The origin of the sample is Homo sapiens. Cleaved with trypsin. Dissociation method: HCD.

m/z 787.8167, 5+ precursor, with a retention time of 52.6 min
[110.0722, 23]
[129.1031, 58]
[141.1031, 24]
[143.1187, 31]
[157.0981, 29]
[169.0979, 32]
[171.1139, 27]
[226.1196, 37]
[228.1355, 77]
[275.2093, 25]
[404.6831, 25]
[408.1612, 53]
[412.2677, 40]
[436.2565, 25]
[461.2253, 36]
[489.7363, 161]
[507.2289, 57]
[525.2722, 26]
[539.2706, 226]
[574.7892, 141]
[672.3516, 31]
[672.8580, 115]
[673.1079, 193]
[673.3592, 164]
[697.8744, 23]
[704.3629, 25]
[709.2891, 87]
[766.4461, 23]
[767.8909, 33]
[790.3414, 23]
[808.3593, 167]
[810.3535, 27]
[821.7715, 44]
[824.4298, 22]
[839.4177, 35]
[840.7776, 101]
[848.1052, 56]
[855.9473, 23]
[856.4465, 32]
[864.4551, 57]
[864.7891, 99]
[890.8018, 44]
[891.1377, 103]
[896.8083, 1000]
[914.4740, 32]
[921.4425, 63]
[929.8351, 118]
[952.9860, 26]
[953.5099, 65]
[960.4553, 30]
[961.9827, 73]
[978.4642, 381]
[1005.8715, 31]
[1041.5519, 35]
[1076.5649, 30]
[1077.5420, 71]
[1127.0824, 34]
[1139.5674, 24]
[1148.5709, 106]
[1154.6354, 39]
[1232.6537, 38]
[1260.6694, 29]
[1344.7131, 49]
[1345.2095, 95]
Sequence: PYM(+15.99)VSDVLGVAVPAGPLTTKPDYAGHQLQQIMEHKK
Estimated probability: 99%
Elemental formula: C176H280N46O52S2 | Error: +8.9 ppm | Cleavages seen: 21 of 35 | Stretches of unproven order: P1-M3, S5-D6, P16-L17, T19-K20, P21-D22, Y23-Q27, Q29-I31, M32-E33
Peak labels:
275.2093	y2
412.2677	y3
672.3516	y5
1041.5519	y8
1154.6354	y9
855.9473	y14^2+
961.9827	y16^2+
1076.5649	y18^2+
1127.0824	y19^2+
821.7715	y21^3+
1260.6694	y22^2+
840.7776	y22^3+
864.4551	y23^3+
896.8083	y24^3+
929.8351	y25^3+
953.5099	y26^3+
408.1612	b3
507.2289	b4
709.2891	b6
808.3593	b7
921.4425	b8
978.4642	b9
1077.5420	b10
1148.5709	b11
129.1031	y1-H2O
952.9860	y16-H2O^2+
790.3414	b7-H2O
960.4553	b9-H2O
141.1031	internal-PA-CO
143.1187	internal-LG-CO
157.0981	internal-GV
169.0979	internal-PA
171.1139	internal-LG
226.1196	internal-PAG
228.1355	internal-GVA
436.2565	internal-PAGPL
110.0722	Imm-H
856.4465	y14^2+ isotope
864.7891	y23^3+ isotope